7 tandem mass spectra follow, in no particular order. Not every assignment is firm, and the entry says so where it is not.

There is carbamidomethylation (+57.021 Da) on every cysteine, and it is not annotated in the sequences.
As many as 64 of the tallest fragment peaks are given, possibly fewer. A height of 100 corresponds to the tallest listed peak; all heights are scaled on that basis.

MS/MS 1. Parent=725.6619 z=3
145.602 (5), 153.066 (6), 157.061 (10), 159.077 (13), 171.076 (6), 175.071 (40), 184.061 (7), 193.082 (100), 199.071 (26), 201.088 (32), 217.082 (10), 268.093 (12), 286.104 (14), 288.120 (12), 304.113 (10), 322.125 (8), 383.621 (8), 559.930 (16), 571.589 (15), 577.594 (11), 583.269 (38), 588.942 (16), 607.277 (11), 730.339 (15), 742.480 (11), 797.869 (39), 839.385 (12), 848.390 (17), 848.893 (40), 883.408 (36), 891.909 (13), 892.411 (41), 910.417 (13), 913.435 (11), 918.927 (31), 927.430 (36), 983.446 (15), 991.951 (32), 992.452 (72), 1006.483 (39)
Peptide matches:
1. KNEKDDLYKDSSGNTSAESS, high
What each peak is:
ion	m/z
y2	193.082
y3	322.125
b6	730.339
b8	1006.483
b14^2+	797.869
b15^2+	848.390
b16^2+	891.909
b17^2+	927.430
b18^2+	991.951
y2-H2O	175.071
y3-H2O	304.113
b15-H2O^2+	839.385
b18-NH3^2+	983.446
internal SA	159.077
internal ES-H2O	199.071
internal AE	201.088
internal ES	217.082
internal SAE	288.120
b18^2+ M+1	992.452

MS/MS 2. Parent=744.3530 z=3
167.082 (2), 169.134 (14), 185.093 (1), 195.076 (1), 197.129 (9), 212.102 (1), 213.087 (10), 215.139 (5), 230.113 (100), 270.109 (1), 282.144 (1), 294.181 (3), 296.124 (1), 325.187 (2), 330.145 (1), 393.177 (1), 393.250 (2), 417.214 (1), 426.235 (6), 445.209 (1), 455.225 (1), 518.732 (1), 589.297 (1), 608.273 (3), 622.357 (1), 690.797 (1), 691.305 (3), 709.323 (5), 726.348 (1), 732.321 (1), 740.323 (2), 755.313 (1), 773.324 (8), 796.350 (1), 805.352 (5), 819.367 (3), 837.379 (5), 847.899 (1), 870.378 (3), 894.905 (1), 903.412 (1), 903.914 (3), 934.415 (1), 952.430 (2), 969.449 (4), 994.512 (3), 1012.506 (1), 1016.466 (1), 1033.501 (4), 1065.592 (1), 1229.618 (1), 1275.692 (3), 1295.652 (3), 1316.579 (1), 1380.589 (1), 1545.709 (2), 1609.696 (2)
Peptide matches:
1. GPDGKGM[+15.9949]NPPSYYTQPVPVPN, high
From protein: Lipopolysaccharide-induced tumor necrosis factor-alpha factor homolog (Litaf, Q9JLJ0) | Protein's organism: Mus musculus
What each peak is:
ion	m/z
y2	230.113
y4	426.235
y6	622.357
b3	270.109
b5	455.225
b7^2+	330.145
b8	773.324
b9	870.378
b13	1380.589
b13^2+	690.797
b15	1609.696
b15^2+	805.352
b17^2+	903.412
y2-H2O	212.102
y2-NH3	213.087
b8-CH4SO	709.323
b8-H2O	755.313
b11-H2O^2+	518.732
b14-H2O^2+	732.321
b15-H2O^2+	796.350
b17-NH3^2+	894.905
internal PS-H2O	167.082
internal PV-CO	169.134
internal PS	185.093
internal PV	197.129
internal PPS	282.144
internal PVP	294.181
internal QPV	325.187
internal YTQ	393.177
internal PVPV	393.250
internal PPSY	445.209
internal PPSYY	608.273
internal PSYYTQ	740.323

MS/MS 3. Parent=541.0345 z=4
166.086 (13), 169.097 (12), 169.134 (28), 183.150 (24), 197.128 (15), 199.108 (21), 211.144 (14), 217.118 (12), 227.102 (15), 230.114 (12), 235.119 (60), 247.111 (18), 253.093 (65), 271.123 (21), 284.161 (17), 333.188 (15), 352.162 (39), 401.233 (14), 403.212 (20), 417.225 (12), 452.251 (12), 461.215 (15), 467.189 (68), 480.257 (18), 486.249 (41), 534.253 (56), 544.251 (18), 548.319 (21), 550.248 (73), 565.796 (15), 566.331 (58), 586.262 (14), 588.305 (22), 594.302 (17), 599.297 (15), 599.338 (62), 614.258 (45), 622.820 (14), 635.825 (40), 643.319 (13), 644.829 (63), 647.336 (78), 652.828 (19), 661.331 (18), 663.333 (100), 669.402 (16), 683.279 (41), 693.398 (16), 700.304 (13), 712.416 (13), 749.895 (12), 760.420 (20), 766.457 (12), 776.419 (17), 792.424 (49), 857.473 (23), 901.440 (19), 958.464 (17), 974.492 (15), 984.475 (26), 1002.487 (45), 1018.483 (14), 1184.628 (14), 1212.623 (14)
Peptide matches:
1. SAKPVSQM[+15.9949]RMATPLLMRPM, very low
2. SAKPVSQMRM[+15.9949]ATPLLMRPM, very low
3. SAKPVSQMRMATPLLM[+15.9949]RPM, very low
Localization is not certain.
From protein: H-2 class II histocompatibility antigen gamma chain (Cd74, P04441) | Protein's organism: Mus musculus
What each peak is for the leading candidate:
ion	m/z
y2	247.111
y3	403.212
y4	534.253
y5	647.336
y6	760.420
y7	857.473
b12^2+	652.828

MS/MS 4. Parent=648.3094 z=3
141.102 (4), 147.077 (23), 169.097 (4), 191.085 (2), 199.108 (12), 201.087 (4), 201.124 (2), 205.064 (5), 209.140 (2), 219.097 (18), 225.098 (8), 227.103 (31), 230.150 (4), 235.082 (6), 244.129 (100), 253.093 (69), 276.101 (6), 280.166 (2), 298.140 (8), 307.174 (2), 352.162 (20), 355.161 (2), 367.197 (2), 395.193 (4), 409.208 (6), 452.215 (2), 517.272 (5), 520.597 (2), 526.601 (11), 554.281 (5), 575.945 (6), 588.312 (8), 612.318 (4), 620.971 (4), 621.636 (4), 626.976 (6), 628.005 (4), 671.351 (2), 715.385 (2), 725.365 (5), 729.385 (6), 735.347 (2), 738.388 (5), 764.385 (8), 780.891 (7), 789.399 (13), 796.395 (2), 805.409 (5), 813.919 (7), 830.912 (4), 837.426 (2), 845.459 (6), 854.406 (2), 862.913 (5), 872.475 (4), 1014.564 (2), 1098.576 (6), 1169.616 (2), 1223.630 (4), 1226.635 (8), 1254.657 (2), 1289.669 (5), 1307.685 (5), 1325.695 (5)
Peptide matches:
1. DHVTNLRKMGAPEAGM[+15.9949]AE, high
From protein: Ferritin heavy chain (Fth1, P09528) | Protein's organism: Mus musculus
What each peak is:
ion	m/z
y2	219.097
b2	253.093
b3	352.162
b11	1223.630
b11^2+	612.318
b13^2+	725.365
b15^2+	789.399
b16^2+	862.913
y2-H2O	201.087
b2-H2O	235.082
b16-NH3^2+	854.406
a2	225.098
parent-CH4SO^3+	626.976
internal AGM[+15.9949]	276.101
internal APE	298.140
internal GAPE	355.161

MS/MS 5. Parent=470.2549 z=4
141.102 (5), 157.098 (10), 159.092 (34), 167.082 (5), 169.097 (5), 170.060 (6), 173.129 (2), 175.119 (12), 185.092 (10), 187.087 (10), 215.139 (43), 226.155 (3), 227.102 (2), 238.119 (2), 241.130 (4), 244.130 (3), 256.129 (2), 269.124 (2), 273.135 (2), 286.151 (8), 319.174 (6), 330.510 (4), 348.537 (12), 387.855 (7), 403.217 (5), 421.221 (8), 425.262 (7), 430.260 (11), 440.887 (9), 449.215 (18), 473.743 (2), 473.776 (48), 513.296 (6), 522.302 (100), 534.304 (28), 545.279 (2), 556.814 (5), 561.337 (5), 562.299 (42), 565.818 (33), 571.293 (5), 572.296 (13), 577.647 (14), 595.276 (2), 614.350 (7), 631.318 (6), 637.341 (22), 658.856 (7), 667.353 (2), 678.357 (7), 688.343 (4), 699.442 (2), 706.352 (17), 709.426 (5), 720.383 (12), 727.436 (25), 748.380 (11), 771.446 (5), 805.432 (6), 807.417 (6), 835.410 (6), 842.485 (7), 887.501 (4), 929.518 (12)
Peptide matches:
1. REYLWSPSAARLVSSR, very high
From protein: Neuropilin-2 (Nrp2, O35375) | Protein's organism: Mus musculus
What each peak is:
ion	m/z
y1	175.119
y5	561.337
y8^2+	430.260
y9^2+	473.776
y10^2+	522.302
y10^3+	348.537
y11^2+	565.818
y12^2+	658.856
b2	286.151
b3	449.215
b4	562.299
b5	748.380
b6	835.410
y7-NH3	771.446
y8-NH3	842.485
y9-NH3	929.518
y10-H2O^2+	513.296
y11-H2O^2+	556.814
b2-NH3	269.124
a3	421.221
a4	534.304
a5	720.383
a6	807.417
internal SP-CO	157.098
internal SP-H2O	167.082
internal SP	185.092
internal PSA-H2O	238.119
internal PSA	256.129
immonium W	159.092

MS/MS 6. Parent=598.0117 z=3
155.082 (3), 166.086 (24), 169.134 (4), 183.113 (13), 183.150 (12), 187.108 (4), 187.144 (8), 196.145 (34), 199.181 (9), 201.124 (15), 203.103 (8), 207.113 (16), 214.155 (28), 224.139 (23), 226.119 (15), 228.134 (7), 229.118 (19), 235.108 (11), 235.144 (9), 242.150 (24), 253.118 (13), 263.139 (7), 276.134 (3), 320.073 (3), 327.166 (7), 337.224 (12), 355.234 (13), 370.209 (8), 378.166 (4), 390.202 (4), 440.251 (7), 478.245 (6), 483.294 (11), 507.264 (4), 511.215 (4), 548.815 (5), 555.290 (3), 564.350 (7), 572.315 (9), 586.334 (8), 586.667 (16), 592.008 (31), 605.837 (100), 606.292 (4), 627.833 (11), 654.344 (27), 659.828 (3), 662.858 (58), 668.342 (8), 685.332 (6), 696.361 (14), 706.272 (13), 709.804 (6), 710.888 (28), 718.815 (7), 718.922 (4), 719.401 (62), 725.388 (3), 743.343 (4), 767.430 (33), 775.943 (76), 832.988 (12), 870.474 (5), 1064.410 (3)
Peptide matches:
1. QLLLNPSRANLSVRPN, high
From protein: V-set and immunoglobulin domain-containing protein 10 (Vsig10, D3YX43) | Protein's organism: Mus musculus
What each peak is:
ion	m/z
y5	572.315
y8	870.474
y11^2+	605.837
y12^2+	662.858
y13^2+	719.401
y14^2+	775.943
b2	242.150
b3	355.234
y5-NH3	555.290
y12-NH3^2+	654.344
y13-NH3^2+	710.888
y14-NH3^2+	767.430
b2-H2O	224.139
b3-H2O	337.224
b5-H2O	564.350
a2	214.155
parent-H2O^3+	592.008
internal LS-H2O	183.113
internal SV	187.108
internal LS	201.124
internal LN	228.134

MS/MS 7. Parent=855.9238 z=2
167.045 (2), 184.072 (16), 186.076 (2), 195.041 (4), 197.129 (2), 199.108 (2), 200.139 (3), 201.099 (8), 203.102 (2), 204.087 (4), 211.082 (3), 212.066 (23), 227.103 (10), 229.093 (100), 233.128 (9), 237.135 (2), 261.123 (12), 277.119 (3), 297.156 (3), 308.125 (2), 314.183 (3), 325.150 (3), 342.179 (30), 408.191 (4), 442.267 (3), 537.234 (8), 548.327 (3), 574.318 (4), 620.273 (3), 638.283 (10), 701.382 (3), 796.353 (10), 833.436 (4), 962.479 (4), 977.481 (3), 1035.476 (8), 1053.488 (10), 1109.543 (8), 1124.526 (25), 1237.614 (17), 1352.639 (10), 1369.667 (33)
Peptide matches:
1. NNIPYFETSAKEAIN, high
From protein: Ras-related protein Rab-7a (Rab7a, P51150) | Protein's organism: Mus musculus
What each peak is:
ion	m/z
y5	574.318
y8	833.436
y9	962.479
y10	1109.543
y12	1369.667
b2	229.093
b3	342.179
y12-NH3	1352.639
b2-H2O	211.082
b2-NH3	212.066
b3-NH3	325.150
a2	201.099
a3	314.183
internal AK	200.139
internal PY-CO	233.128
internal PY	261.123
internal FE	277.119
internal PYF	408.191
internal KEAI	442.267
internal PYFE	537.234
internal PYFET	638.283

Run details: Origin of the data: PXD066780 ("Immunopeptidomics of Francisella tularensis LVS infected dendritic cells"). MHC-II (I-Ab) complexes were immunoprecipitated with Y-3P antibody, acid-eluted and cleaned by SCX and C18 solid-phase extraction. Bacterial pellets were lysed in SDC and digested with Lys-C/trypsin. Nano-LC C18 reversed phase with positive-mode HCD DDA on a Q Exactive. No protease digestion was performed before the peptides were measured. The mass spectrometer used for acquisition was Q Exactive.